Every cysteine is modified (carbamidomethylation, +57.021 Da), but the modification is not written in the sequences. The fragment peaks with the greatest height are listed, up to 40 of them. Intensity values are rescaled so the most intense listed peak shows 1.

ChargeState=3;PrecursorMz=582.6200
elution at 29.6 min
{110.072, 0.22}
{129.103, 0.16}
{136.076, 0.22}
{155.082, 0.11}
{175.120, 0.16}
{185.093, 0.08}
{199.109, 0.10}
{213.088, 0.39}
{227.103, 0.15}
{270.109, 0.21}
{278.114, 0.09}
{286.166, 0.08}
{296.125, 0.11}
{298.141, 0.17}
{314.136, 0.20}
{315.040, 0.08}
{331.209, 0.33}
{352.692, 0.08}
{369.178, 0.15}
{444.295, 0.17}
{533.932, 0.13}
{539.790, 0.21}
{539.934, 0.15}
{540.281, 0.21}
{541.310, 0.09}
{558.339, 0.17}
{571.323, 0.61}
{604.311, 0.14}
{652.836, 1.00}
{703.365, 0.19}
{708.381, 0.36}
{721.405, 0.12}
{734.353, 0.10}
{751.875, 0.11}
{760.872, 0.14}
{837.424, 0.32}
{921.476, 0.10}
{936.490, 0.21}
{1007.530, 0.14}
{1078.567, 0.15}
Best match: GPWTPEAAVEHPEAVR
Chance of being right: 90%
Chemical formula: C78H116N22O24; Monoisotopic mass: 1744.8533 Da; Precursor error: -8.6 ppm; Matched intensity: 56%; Cleavages seen: 11 of 15; From protein: Betaine--homocysteine S-methyltransferase 1 (BHMT, Q93088); Position in protein: 42-57; Measured neutral mass: 1744.838 Da; Residues the ladder does not order: G1-P2, P12-V15
Marked peaks:
110.072  immonium H
155.082  b2
175.120  y1
199.109  TP internal
227.103  PE internal
286.166  y5++
298.141  PEA internal
369.178  PEAA internal
539.790  y10++
571.323  y5
604.311  y11++
652.836  y12++
703.365  y13++
708.381  y6
837.424  y7
936.490  y8
1007.530  y9
1078.567  y10

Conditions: Organism: Homo sapiens. Fragmentation technique: HCD.